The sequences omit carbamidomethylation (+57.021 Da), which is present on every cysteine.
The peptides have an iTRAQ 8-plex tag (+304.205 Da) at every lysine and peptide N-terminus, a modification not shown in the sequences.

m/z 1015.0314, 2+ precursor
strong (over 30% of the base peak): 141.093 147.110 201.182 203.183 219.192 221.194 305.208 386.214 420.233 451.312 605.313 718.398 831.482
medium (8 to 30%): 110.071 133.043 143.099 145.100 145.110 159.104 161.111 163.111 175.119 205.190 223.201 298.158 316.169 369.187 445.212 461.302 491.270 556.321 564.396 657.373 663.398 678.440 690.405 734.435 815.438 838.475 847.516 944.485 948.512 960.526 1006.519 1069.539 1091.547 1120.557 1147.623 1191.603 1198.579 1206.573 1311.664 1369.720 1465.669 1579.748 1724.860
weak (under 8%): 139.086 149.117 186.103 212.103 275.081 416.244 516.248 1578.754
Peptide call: DANLIECACNIK
Posterior probability: 0.99
Other possibilities: none in contention
Mods: only the fixed ones
Formula: C71[13C]14H145N23[15N]2O27S2
Calculated monoisotopic mass: 2028.0594 Da
Neutral mass: 2028.048 Da
Order not fixed by the main ion series: none
Peak annotations:
451.31 → y1 +K
564.40 → y2 +I
678.44 → y3 +N
838.48 → y4 +C
1069.54 → y6 +CA
1198.58 → y7 +E
1311.66 → y8 +I
420.23 → b1 +D
491.27 → b2 +A
605.31 → b3 +N
718.40 → b4 +L
831.48 → b5 +I
960.53 → b6 +E
1120.56 → b7 +C
1191.60 → b8 +A
1465.67 → b10 +CN
1578.75 → b11 +I
690.41 → a4
1006.52 → precursor-NH3^2+
516.25 → internal LIEC
133.04 → C(cam) immonium
1579.75 → b11 isotope

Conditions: Biological source: Penaeus vannamei. Sample details: material: hepatopancreas; treatment: white spot syndrome virus infection; time: 12 h post infection. The protein sample was treated with trypsin for digestion. The mass spectrometer used for acquisition was Q Exactive HF.